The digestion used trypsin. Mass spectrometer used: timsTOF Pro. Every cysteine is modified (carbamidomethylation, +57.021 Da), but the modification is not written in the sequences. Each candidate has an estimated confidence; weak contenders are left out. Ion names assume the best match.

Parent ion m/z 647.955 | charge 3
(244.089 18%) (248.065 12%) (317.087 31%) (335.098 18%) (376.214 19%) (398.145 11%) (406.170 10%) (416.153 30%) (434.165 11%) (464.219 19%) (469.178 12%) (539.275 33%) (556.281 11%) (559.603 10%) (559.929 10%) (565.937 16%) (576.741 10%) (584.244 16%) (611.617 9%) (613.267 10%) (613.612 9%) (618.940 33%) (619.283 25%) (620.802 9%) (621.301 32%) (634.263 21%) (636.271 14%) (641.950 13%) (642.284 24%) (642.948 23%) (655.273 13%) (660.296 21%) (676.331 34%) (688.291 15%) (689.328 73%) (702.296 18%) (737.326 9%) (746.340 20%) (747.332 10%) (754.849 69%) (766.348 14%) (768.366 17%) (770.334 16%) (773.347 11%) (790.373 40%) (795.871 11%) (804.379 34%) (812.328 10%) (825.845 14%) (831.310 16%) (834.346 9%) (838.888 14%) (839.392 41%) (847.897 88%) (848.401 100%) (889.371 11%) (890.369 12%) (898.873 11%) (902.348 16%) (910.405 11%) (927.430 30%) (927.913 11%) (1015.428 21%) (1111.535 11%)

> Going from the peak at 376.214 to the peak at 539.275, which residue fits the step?
That is a gap of 163.061, so it matches tyrosine (Y) (residue mass 163.063).

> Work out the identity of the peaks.
248.065	b(2)
317.087	b(3)-H2O
335.098	b(3)
376.214	y(3)
398.145	internal MHE
406.170	a(4)
416.153	b(7)^2+
434.165	b(4)
464.219	y(7)^2+
469.178	internal MHEA
539.275	y(4)
556.281	y(9)^2+
576.741	b(10)^2+
618.940	y(15)^3+
620.802	y(10)^2+
641.950	precursor-H2O^3+
642.284	precursor-NH3^3+
676.331	y(5)
689.328	y(11)^2+
702.296	b(12)^2+
746.340	y(12)-NH3^2+
754.849	y(12)^2+
773.347	y(6)-NH3
790.373	y(6)
795.871	y(13)-NH3^2+
804.379	y(13)^2+
825.845	b(14)-NH3^2+
831.310	b(7)
834.346	b(14)^2+
838.888	y(14)-H2O^2+
839.392	y(14)-NH3^2+
847.897	y(14)^2+
848.401	y(14)^2+ isotope
889.371	b(15)-H2O^2+
902.348	b(8)
910.405	y(7)-NH3
927.430	y(7)
927.913	y(15)^2+
1015.428	b(9)
1111.535	y(9)

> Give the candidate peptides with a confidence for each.
SCSVMHEALHNHYTQK
Confidence: 99%